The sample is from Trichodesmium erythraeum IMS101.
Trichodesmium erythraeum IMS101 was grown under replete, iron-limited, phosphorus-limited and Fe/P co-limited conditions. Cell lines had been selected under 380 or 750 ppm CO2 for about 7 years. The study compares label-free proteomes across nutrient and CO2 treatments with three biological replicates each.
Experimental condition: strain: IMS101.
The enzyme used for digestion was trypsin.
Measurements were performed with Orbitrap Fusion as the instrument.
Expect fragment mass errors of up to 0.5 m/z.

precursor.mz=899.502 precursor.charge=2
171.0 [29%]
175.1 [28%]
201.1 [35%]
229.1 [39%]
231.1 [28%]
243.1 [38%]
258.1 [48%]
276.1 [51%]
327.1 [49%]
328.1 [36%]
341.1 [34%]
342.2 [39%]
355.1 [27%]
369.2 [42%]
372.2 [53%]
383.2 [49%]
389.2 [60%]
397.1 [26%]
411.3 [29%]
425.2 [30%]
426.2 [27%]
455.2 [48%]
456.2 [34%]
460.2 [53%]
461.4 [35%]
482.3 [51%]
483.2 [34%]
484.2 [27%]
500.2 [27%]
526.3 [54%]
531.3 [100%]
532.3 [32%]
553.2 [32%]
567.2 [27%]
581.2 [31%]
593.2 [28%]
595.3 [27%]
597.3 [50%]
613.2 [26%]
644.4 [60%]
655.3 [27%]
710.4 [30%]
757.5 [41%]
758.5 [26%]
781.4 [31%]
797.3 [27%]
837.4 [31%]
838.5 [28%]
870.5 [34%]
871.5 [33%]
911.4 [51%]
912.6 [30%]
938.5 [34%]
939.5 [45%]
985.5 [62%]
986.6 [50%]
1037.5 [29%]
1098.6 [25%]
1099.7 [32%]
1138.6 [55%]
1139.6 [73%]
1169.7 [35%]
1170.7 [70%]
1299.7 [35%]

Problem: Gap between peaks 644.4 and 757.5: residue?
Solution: The step is 113.1; leucine or isoleucine (L/I) has residue mass 113.1 and matches it.

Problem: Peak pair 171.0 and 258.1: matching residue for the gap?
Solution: Gap of 87.1 observed, consistent with residue mass 87.0 for serine (S).

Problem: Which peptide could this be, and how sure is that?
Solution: LGSNQEALDILIAAIEK 99%

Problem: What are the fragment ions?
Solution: 531.3 [y5] | 985.5 [y9] | 644.4 [y6] | 389.2 [y3] | 372.2 [b4] | 460.2 [y4] | 482.3 [b5-H2O] | 276.1 [y2] | 986.6 [y9 13C] | 258.1 [b3] | 757.5 [y7] | 1169.7 [y11] | 870.5 [y8] | 532.3 [y5 13C] | 171.0 [b2] | 355.1 [b4-NH3] | 500.2 [b5] | 758.5 [y7 13C] | 1098.6 [y10]

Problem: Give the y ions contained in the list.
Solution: y2, y3, y4, y5, y6, y7, y8, y9, y10 and y11.

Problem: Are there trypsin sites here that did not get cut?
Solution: No missed cleavages.

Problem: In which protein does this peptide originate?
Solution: Enolase (eno, Q110V4), residues 213 to 229.

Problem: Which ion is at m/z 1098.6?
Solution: The peak at m/z 1098.6 belongs to y10, i.e. the last 10 residues (LDILIAAIEK), charge 1+.